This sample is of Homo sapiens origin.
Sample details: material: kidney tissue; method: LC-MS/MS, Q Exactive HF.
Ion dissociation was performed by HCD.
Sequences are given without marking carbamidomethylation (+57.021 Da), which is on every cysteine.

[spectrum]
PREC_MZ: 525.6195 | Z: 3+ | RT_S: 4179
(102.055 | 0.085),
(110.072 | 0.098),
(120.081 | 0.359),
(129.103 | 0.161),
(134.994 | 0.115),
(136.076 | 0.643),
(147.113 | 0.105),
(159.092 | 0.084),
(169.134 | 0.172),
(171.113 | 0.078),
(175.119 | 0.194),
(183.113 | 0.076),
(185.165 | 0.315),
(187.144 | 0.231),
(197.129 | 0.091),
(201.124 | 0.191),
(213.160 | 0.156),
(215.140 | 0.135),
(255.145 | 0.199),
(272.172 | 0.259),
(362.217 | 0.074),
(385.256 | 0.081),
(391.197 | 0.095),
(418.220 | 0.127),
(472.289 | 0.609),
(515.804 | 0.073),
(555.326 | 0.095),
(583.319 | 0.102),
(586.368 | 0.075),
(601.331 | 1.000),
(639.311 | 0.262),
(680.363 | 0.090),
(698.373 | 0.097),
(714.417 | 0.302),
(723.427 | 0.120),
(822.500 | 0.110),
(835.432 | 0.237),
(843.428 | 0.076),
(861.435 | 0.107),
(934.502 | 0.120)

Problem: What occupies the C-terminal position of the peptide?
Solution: The residue is arginine (R).

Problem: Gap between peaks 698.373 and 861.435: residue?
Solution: The gap equals 163.062 and corresponds to tyrosine (Y), which has a residue mass of 163.063.

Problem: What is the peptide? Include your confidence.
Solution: LVETPTGYIESLPR, probability 99%

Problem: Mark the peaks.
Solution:
102.06	imm E
136.08	imm Y
175.12	y1
183.11	internal-SL-H2O
185.17	a2
201.12	internal-SL
213.16	b2
255.15	y2-NH3
272.17	y2
385.26	y3
472.29	y4
583.32	y5-H2O
601.33	y5
680.36	b7-H2O
698.37	b7
714.42	y6
843.43	b8-H2O
861.44	b8
934.50	y8

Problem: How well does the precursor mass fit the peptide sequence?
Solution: Theoretical m/z 525.6190; mass error +0.9 ppm.

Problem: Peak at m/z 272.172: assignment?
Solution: m/z 272.172 is due to y2, that is, the last 2 residues (PR), charge 1+.